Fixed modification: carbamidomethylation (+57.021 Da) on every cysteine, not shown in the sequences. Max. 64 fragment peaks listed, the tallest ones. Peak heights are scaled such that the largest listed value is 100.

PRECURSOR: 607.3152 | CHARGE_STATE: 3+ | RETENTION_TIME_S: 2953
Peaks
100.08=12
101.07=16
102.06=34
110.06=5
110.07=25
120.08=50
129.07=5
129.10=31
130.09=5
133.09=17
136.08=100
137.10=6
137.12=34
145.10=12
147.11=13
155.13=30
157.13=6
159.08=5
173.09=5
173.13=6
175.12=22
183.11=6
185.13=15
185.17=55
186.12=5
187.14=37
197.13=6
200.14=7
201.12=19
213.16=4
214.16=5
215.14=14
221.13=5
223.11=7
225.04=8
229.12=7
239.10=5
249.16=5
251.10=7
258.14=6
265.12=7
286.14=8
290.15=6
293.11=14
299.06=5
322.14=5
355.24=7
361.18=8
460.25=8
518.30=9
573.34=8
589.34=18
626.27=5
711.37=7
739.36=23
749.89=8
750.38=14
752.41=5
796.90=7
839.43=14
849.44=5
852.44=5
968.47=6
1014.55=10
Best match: IDTR[Label:13C(6)15N(4)]NELESYAYSLK[Label:13C(6)15N(2)] (secure)
Modified residues: a heavy SILAC label on R4 and a heavy SILAC label on K15 | Molecular formula: C67[13C]12H124N14[15N]6O28 | Calculated mass: 1818.9119 Da | Precursor mass error: +6.5 ppm | Explained intensity: 38% | Bond coverage: 9 of 14 | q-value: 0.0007 | Protein: Endoplasmic reticulum chaperone BiP (HSPA5, P11021) | Location: 559-573
Identified fragments: 102.06 -> E immonium; 136.08 -> Y immonium; 137.12 -> y1-H2O; 155.13 -> y1; 201.12 -> a2; 229.12 -> b2; 322.14 -> SYA internal; 355.24 -> y3; 361.18 -> b6-H2O++; 518.30 -> y4; 589.34 -> y5; 711.37 -> a6; 739.36 -> b6; 752.41 -> y6; 839.43 -> y7; 852.44 -> b7; 968.47 -> y8

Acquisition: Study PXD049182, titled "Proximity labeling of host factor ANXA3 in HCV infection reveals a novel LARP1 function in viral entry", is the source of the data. Sample details: organism: Homo sapiens; hepatitis C virus; strain: Huh7.5; material: cell lysate streptavidin pull-down; extract: biotinylated proteins, streptavidin enrichment, in-gel trypsin digest. The digestion used trypsin. Instrument and fragmentation method: Q Exactive, HCD.